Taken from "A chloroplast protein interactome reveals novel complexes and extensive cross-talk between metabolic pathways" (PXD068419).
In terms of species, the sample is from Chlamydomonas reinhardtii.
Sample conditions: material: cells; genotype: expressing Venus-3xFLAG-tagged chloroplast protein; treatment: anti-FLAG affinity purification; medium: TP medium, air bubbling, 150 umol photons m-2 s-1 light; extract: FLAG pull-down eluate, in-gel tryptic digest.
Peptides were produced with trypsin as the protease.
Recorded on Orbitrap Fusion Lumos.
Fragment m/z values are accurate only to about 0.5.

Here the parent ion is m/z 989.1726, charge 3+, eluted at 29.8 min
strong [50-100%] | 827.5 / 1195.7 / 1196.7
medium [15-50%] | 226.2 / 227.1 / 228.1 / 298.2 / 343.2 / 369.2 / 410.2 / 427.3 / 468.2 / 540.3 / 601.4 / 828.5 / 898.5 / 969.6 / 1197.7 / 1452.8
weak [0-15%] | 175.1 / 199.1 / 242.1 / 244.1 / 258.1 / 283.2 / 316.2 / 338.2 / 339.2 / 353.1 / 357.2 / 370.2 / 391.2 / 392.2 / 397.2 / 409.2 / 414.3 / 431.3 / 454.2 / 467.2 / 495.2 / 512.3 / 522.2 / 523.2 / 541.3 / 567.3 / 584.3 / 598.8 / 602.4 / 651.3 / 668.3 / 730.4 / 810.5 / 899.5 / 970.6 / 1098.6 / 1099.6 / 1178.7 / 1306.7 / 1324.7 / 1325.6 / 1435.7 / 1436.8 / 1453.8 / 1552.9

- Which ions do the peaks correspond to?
  175.1 (y(1)), 431.3 (y(3)), 601.4 (y(5)), 730.4 (y(6)), 827.5 (y(7)), 898.5 (y(8)), 969.6 (y(9)), 1098.6 (y(10)), 1195.7 (y(11)), 1324.7 (y(12)), 1452.8 (y(13)), 427.3 (b(5)), 540.3 (b(6)), 668.3 (b(7)), 810.5 (y(7)-NH3), 1178.7 (y(11)-NH3), 1306.7 (y(12)-H2O), 1435.7 (y(13)-NH3), 409.2 (b(5)-H2O), 410.2 (b(5)-NH3), 522.2 (b(6)-H2O), 651.3 (b(7)-NH3), 414.3 (y(3)-NH3 or y(7)²⁺), 602.4 (y(5) isotope), 828.5 (y(7) isotope), 899.5 (y(8) isotope), 970.6 (y(9) isotope), 1099.6 (y(10) isotope), 1196.7 (y(11) isotope), 1325.6 (y(12) isotope), 1436.8 (y(13)-NH3 isotope), 1453.8 (y(13) isotope)

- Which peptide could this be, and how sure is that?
  1) SGGPQIQIQDVQYVQEPEAAPEAVKQR 0.99

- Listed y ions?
  y1, y3, y5, y6, y7, y8, y9, y10, y11, y12 and y13.